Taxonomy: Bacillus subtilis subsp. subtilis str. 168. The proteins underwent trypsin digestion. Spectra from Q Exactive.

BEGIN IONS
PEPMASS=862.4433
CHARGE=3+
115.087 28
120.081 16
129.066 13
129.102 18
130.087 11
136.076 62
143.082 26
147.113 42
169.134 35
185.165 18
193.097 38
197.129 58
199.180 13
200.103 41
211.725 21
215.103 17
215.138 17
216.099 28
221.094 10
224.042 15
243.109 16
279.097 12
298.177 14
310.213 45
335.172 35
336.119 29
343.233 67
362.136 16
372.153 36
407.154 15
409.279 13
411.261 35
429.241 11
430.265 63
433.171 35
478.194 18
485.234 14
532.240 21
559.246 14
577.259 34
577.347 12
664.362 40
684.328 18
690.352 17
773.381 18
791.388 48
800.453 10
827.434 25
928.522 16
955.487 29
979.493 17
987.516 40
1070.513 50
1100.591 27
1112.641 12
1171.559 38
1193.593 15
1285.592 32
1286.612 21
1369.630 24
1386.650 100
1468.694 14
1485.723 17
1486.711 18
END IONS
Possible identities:
1. AAGYDVITPVIVTNTDQYSFSPVK - confident
Elemental formula: C118H181N27O38; Bonds covered: 18 of 23; Species: Bacillus subtilis
Annotation:
m/z 115.087: a2
m/z 120.081: Imm-F
m/z 129.066: internal-AG
m/z 129.102: y1-18
m/z 130.087: y1-17
m/z 136.076: Imm-Y
m/z 143.082: b2
m/z 147.113: y1
m/z 169.134: internal-PV-28
m/z 193.097: internal-GY-28
m/z 197.129: internal-PV
m/z 200.103: b3
m/z 215.103: internal-DV
m/z 215.138: internal-IT
m/z 216.099: internal-TN
m/z 221.094: internal-GY
m/z 279.097: internal-YD
m/z 298.177: internal-TPV
m/z 310.213: internal-PVI
m/z 336.119: internal-GYD
m/z 343.233: y3
m/z 407.154: internal-DQY
m/z 409.279: internal-PVIV
m/z 411.261: internal-VITP
m/z 430.265: y4
m/z 478.194: b5
m/z 559.246: b6-18
m/z 577.259: b6
m/z 664.362: y6
m/z 690.352: b7
m/z 773.381: b8-18
m/z 791.388: b8
m/z 827.434: y7
m/z 955.487: y8
m/z 987.516: b10
m/z 1070.513: y9
m/z 1100.591: b11
m/z 1171.559: y10
m/z 1193.593: y21^2+
m/z 1285.592: y11
m/z 1369.630: y12-17
m/z 1386.650: y12
m/z 1468.694: y13-17
m/z 1485.723: y13